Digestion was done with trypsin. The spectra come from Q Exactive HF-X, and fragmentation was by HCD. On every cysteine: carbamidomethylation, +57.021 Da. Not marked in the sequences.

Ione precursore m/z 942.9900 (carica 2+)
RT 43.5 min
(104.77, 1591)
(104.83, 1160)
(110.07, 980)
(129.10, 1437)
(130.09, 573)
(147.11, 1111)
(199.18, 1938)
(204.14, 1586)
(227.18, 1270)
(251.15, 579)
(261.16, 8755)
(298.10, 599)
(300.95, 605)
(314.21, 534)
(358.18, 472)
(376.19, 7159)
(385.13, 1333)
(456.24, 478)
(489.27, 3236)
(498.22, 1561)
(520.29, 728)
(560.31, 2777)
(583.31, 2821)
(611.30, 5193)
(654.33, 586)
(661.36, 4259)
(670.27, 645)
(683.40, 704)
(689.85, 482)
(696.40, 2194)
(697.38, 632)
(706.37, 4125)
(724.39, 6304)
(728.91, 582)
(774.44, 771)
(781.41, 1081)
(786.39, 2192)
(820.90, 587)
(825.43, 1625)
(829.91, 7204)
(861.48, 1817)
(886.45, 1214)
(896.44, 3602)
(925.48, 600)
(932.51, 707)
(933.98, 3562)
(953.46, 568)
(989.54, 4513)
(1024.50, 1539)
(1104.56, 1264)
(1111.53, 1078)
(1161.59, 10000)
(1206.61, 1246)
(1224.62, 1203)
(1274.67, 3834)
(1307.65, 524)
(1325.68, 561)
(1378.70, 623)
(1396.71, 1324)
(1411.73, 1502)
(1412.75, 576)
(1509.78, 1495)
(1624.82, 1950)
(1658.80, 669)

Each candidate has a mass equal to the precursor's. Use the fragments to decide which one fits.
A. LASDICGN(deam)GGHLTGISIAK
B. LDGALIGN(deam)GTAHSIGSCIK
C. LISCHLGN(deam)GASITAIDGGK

Result: C, LISCHLGN(deam)GASITAIDGGK. Matching b and y ions: 2 for A, 4 for B and 34 for C.

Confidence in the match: secure
Annotation:
1161.59: y13
261.16: y3
829.91: y17++
376.19: y4
724.39: b6
611.30: b5
989.54: y11
661.36: y7
706.37: y15++
1274.67: y14
896.44: b8
933.98: precursor-H2O++
489.27: y5
583.31: a5
560.31: y6
696.40: a6
786.39: y16++
1624.82: b16
199.18: a2
861.48: y9
204.14: y2
498.22: internal ISCH
1024.50: b10
1411.73: y15
1509.78: b15
129.10: y1-H2O
385.13: internal SCH
1396.71: b14
227.18: b2
1104.56: y12
1206.61: b12-H2O
886.45: y18++
1224.62: b12
147.11: y1
781.41: b7
1111.53: b11
110.07: Imm-H
774.44: y8
932.51: y10
1658.80: y17
1378.70: b14-H2O
298.10: internal CH
820.90: y17-H2O++
654.33: b13-H2O++
251.15: internal HL
130.09: y1-NH3
953.46: b9
1325.68: b13
314.21: b3
1307.65: b13-H2O
689.85: b14-H2O++
456.24: b4-H2O
358.18: y4-H2O